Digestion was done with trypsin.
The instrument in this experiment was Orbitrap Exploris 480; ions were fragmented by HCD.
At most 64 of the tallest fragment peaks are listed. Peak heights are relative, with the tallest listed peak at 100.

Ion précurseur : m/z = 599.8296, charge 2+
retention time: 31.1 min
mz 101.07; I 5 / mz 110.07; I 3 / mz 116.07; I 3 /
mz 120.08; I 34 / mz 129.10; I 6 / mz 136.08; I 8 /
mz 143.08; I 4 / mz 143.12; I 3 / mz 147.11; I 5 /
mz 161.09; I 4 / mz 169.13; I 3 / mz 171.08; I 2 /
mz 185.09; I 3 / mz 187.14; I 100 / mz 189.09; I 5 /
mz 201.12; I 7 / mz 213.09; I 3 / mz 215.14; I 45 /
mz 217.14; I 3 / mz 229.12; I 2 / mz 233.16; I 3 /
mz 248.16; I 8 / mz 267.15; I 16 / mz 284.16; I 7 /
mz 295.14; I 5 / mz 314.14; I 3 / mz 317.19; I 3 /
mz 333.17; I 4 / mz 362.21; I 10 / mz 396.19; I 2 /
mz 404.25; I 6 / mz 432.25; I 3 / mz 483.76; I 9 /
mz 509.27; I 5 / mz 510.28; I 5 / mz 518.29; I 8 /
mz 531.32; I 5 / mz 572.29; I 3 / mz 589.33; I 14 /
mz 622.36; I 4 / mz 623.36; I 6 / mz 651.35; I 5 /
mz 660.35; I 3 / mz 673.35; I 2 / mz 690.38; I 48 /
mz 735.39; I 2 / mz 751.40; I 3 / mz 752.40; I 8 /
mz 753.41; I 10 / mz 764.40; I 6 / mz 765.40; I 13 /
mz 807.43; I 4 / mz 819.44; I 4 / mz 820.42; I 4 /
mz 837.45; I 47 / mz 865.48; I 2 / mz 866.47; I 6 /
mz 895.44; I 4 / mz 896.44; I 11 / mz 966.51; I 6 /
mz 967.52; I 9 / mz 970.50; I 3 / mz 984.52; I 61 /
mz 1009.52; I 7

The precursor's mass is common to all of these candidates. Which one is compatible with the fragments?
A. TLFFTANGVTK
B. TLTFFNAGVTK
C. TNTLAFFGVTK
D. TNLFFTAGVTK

A

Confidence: very high
Identified fragments: 120.08: F immonium; 129.10: y1-H2O; 147.11: y1; 187.14: a2; 201.12: int VT; 215.14: b2; 248.16: y2; 267.15: int FF-CO; 295.14: int FF; 362.21: b3; 396.19: int FFT; 404.25: y4; 483.76: y9-H2O²⁺; 509.27: b4; 518.29: y5; 589.33: y6; 673.35: y7-NH3; 690.38: y7; 819.44: y8-H2O; 820.42: y8-NH3; 837.45: y8; 966.51: y9-H2O; 984.52: y9
Probable co-eluting peptide: STLMNAFVGEK (2+, m/z 598.80): 189.09: b2; 333.17: y3; 432.25: y4; 764.40: y7; 895.44: y8